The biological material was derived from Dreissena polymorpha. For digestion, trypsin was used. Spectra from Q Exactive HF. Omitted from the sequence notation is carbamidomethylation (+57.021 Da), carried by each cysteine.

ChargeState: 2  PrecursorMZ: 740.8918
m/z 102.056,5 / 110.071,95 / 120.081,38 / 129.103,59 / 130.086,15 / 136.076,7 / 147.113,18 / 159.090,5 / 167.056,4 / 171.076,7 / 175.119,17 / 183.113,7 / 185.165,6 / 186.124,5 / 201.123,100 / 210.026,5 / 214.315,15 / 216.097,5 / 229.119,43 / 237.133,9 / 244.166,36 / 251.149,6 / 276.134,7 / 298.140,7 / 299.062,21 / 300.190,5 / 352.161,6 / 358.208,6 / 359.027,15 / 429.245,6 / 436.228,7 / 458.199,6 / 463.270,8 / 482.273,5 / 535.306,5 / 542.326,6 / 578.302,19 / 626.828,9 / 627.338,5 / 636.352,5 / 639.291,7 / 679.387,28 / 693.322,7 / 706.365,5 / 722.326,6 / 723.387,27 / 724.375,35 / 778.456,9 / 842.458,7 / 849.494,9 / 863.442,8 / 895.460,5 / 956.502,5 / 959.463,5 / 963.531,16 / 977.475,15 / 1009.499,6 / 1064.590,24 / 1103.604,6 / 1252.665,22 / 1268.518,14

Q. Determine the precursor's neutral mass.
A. The calculation (m/z − 1.00728) × 2 returns 1479.769 Da.

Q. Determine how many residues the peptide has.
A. The peptide is 14 residues long.

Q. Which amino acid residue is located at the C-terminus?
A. K, lysine.

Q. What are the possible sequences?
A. DISTTNAVHIANPK
Probability: 99%

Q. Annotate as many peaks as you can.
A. 110.071 Imm-H, 129.103 y1-H2O, 130.086 y1-NH3, 147.113 y1, 201.123 a2, 216.097 int. TN, 229.119 b2, 237.133 int. VH, 244.166 y2, 251.149 int. HI, 298.140 b3-H2O, 358.208 y3, 429.245 y4, 436.228 int. HIAN, 482.273 y9++, 542.326 y5, 679.387 y6, 778.456 y7, 849.494 y8, 963.531 y9, 1064.590 y10, 1252.665 y12

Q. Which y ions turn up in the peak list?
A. y1, y2, y3, y4, y5, y6, y7, y8, y9, y10 and y12.

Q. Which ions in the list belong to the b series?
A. b2.

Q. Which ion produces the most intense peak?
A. m/z 201.123 is a2: the first 2 residues (DI), charge 1+, minus CO.